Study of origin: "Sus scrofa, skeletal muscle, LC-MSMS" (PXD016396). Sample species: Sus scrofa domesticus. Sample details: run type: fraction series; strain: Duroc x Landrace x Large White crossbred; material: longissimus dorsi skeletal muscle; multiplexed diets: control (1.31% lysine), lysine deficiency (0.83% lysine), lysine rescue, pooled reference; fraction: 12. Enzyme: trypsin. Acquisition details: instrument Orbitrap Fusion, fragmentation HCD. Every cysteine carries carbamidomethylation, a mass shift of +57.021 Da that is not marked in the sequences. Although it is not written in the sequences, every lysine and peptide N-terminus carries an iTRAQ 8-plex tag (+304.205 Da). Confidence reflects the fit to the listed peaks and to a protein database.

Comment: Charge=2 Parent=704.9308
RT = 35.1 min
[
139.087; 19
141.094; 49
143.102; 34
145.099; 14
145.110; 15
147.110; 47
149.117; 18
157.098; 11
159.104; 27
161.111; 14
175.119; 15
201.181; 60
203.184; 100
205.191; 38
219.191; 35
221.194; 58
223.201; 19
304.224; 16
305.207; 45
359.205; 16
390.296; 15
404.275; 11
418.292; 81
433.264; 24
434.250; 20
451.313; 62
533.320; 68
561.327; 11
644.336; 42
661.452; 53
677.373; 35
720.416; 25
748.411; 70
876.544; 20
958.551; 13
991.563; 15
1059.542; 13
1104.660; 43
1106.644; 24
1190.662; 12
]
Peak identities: 390.30 a(1), 418.29 b(1), 451.31 y(1), 533.32 b(2), 661.45 y(3), 677.37 b(4), 720.42 a(5), 748.41 b(5), 876.54 y(6), 958.55 b(7), 991.56 y(7)
Peptide: LDSGAPIK
ID confidence: 0.98
Modified residues: only the fixed ones
Molecular formula: C49[13C]14H109N15[15N]2O18
Precursor mass error: -5.4 ppm
Bond coverage: 5 of 7
Precursor neutral mass: 1407.847 Da
Termini: one end was not made by the enzyme
Residues the ladder does not order: S3-G4, P6-I7